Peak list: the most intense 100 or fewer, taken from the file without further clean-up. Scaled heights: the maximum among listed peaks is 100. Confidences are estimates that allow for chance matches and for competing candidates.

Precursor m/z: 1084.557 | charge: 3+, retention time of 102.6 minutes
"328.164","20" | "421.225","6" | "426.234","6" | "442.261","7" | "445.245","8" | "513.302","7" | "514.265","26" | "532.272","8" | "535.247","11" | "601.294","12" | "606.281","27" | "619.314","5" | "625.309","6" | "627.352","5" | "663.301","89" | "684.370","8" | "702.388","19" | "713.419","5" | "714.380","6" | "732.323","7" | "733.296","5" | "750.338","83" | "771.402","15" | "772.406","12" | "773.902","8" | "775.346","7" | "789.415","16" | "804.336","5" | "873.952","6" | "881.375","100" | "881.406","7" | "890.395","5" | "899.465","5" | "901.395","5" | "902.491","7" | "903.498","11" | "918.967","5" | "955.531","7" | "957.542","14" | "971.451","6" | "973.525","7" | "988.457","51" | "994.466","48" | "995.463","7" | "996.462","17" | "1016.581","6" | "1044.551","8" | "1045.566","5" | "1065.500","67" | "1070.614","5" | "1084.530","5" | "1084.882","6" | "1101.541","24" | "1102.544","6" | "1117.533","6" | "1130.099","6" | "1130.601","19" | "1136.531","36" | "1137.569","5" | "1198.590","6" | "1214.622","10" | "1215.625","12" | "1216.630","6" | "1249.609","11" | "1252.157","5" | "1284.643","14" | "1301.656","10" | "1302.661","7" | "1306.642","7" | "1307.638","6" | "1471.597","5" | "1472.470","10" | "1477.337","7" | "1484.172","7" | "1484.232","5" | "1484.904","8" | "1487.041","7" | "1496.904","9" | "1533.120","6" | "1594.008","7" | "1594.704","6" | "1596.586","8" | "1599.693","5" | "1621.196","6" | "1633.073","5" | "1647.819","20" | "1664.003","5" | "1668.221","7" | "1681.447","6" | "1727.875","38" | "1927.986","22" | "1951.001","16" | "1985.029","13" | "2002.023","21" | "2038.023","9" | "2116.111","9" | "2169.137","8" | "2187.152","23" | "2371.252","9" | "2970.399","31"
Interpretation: AIASTTDDNVLLSPFTVSLGLAALMSGADGSTR (99%)
Formula: C139H231N37O50S
Calculated monoisotopic mass: 3250.6391 Da
Intensity explained: 60%
Stretches of unproven order: A1-D8, N9-V10, P14-L19, D29-R33
Ion assignments:
* 535.247 = y5
* 606.281 = y6 +A
* 663.301 = y7 +G
* 750.338 = y8 +S
* 881.375 = y9 +M
* 994.466 = y10 +L
* 1065.500 = y11 +A
* 1136.531 = y12 +A
* 1249.609 = y13 +L
* 625.309 = y13^2+
* 1306.642 = y14 +G
* 1951.001 = y20
* 2038.023 = y21 +S
* 775.346 = b8
* 988.457 = b10 +NV
* 1101.541 = b11 +L
* 1214.622 = b12 +L
* 1301.656 = b13 +S
* 2116.111 = b21
* 2187.152 = b22 +A
* 2371.252 = b24 +AL
* 732.323 = y8-H2O
* 918.967 = y19-NH3^2+
* 426.234 = b5-H2O
* 1284.643 = b13-NH3
* 1727.875 = b17-H2O
* 1927.986 = b19-H2O
* 1985.029 = b20-H2O
* 2169.137 = b22-H2O
* 445.245 = internal-LSPF
* 532.272 = internal-PFTVS
* 995.463 = y10 M+1
* 1102.544 = b11 M+1
* 1215.625 = b12 M+1
* 1216.630 = b12 M+2
* 1302.661 = b13 M+1
* 1307.638 = y14 M+1

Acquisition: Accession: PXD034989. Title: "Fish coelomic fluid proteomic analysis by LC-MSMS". Proteolytic enzyme: trypsin. The mass spectrometer used for acquisition was timsTOF Pro.